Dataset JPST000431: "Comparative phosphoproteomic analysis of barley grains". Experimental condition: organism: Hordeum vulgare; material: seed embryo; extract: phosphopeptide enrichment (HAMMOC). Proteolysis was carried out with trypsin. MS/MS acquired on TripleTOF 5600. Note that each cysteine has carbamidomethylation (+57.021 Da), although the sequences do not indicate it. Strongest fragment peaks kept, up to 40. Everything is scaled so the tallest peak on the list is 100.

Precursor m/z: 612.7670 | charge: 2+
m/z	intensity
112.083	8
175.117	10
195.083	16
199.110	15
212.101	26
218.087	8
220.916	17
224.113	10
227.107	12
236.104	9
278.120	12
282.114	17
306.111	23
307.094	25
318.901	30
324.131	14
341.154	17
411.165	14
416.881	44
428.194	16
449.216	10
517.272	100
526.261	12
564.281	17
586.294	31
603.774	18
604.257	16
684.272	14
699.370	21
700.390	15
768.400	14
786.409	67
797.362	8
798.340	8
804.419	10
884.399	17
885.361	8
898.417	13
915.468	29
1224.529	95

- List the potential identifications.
  NPESIS[Phospho]PSSAR [0.99]

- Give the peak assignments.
  175.117	y1
212.101	b2
517.272	y5
586.294	y6-H3PO4
604.257	p-NH3++
684.272	y6
699.370	y7-H3PO4
786.409	y8-H3PO4
797.362	y7
884.399	y8
915.468	y9-H3PO4
1224.529	p

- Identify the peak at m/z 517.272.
  The annotation at m/z 517.272 is y5, which stands for the last 5 residues (PSSAR), charge 1+.